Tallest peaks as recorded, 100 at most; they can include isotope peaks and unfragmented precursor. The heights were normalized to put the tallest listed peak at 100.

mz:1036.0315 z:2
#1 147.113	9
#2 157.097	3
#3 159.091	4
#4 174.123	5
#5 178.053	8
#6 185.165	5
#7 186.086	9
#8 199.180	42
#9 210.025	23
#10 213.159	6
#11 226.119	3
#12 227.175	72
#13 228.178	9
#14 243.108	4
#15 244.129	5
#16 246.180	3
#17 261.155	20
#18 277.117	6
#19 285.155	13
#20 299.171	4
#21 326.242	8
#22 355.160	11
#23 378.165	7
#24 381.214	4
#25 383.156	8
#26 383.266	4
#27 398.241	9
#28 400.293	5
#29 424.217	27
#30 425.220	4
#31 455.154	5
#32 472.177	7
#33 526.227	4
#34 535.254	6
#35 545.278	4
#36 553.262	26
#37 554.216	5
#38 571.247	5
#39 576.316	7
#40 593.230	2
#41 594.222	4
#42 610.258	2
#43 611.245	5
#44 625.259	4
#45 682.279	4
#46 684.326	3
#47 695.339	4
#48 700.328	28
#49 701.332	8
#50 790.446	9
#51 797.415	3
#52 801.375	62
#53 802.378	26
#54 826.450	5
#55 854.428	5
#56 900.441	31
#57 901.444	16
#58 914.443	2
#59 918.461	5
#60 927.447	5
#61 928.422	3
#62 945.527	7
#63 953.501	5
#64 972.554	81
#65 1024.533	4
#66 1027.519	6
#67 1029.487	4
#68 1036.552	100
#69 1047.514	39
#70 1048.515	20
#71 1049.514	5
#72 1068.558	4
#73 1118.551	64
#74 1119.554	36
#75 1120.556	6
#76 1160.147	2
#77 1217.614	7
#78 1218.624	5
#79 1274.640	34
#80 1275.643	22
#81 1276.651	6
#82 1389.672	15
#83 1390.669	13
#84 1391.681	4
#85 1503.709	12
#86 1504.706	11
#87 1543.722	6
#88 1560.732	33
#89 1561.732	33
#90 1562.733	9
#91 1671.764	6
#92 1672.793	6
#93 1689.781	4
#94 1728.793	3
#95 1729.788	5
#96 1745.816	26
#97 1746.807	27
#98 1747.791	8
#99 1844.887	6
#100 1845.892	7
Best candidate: ILVGQGNDGVAFVTFEYNK
Probability: 0.99
Modifications: none
Chemical formula: C95H143N23O29
Calculated mass: 2070.0422 Da
Matched intensity: 72%
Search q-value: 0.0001
Observed mass: 2070.048 Da
Interpreted peaks: b2 (227.175) | y9 (1118.551) | y6 (801.375) | a2 (199.180) | y8 (1047.514) | y9 iso1 (1119.554) | y11 (1274.640) | y14 (1560.732) | y14 iso1 (1561.732) | y7 (900.441) | y5 (700.328) | y3 (424.217) | y16 iso1 (1746.807) | y4 (553.262) | y16 (1745.816) | y6 iso1 (802.378) | y11 iso1 (1275.643) | y2 (261.155) | y8 iso1 (1048.515) | y7 iso1 (901.444) | y12 (1389.672) | VGQ internal (285.155) | y12 iso1 (1390.669) | y13 (1503.709) | y13 iso1 (1504.706) | y14 iso2 (1562.733) | y1 (147.113) | b2 iso1 (228.178) | LVGQ internal (398.241) | GQ internal (186.086) | y5 iso1 (701.332) | b3 (326.242) | TFE internal (378.165) | y10 (1217.614) | y17 iso1 (1845.892) | y9 iso2 (1120.556) | FE internal (277.117) | prec-NH3(2+) (1027.519) | LV internal (213.159) | y17 (1844.887) | y4-H2O (535.254) | y15-NH3 (1671.764) | y14-NH3 (1543.722) | y11 iso2 (1276.651) | y10 iso1 (1218.624) | y2-NH3 (244.129) | LV-CO internal (185.165) | b10 (953.501) | b9 (854.428) | y16-NH3 iso1 (1729.788) | y8 iso2 (1049.514) | y3 iso1 (425.220) | b11 (1024.533) | b4 (383.266) | y12(2+) (695.339) | y12 iso2 (1391.681) | GQG internal (243.108) | y8-H2O (1029.487) | VG internal (157.097) | y16-NH3 (1728.793) | b8 (797.415) | y17-NH3(2+) (914.443)

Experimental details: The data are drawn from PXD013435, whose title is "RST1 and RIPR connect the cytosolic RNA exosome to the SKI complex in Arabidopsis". Species: Arabidopsis thaliana. The protease here was trypsin. The spectra were recorded on Q Exactive.